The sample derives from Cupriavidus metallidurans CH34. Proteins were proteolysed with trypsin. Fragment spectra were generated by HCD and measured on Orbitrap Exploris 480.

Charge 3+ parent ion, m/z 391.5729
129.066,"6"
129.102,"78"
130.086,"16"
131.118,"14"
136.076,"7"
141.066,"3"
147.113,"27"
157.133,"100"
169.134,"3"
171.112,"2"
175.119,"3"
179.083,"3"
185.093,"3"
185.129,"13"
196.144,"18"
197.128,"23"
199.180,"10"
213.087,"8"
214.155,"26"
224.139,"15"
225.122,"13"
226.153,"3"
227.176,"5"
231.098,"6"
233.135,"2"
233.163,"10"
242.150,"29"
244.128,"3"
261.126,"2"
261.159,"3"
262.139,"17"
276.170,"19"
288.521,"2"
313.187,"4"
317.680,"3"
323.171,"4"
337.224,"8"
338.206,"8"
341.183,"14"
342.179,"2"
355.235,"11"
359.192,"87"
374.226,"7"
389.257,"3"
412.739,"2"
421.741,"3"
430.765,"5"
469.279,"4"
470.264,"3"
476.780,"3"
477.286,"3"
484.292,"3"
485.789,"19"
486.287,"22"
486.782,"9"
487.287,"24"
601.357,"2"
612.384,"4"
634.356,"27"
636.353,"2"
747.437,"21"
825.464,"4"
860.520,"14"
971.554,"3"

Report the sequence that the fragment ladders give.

Precursor record: m/z 391.5729 | charge 3+ | neutral mass 1171.697 Da.

y series, C-terminal residue first, counted from water plus a proton (19.018):
y1 147.113: +128.095 = K
y2 262.139: +115.026 = D
y3 359.192: +97.053 = P
y4 487.287: +128.095 = K
y5 634.356: +147.069 = F
y6 747.437: +113.081 = L/I
y7 860.520: +113.083 = L/I
Intact peptide (MH+) less the final y ion: 312.18 = maybe R + R

Here is the b series, read from the N-terminus and starting from a proton (1.007):
b2 185.129: +184.122 = a gap that could be A + L/I
b3 313.187: +128.058 = Q

From these steps alone: (184.122 Da)QLLFKPDK. L is written for L/I.

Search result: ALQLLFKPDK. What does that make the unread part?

184.122 Da is AL, whose residues add up to 184.121.
Its calculated mass is 1171.696 Da, and the precursor gives 1171.697.

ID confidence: 99%
Ion assignments: 129.102 y1-H2O | 130.086 y1-NH3 | 147.113 y1 | 157.133 a2 | 185.093 internal PD-CO | 185.129 b2 | 199.180 internal LL-CO | 213.087 internal PD | 214.155 internal LQ-CO | 226.153 internal KP | 227.176 internal LL | 233.163 internal LF-CO | 242.150 internal LQ | 244.128 y2-H2O | 261.159 internal LF | 262.139 y2 | 276.170 internal FK | 313.187 b3 | 317.680 y5++ | 341.183 y3-H2O | 355.235 internal LQL | 359.192 y3 | 374.226 y6++ | 389.257 internal LFK | 430.765 y7++ | 469.279 y4-H2O | 470.264 y4-NH3 | 485.789 y8-H2O++ | 486.287 y8-NH3++ | 487.287 y4 | 634.356 y5 | 747.437 y6 | 860.520 y7 | 971.554 y8-NH3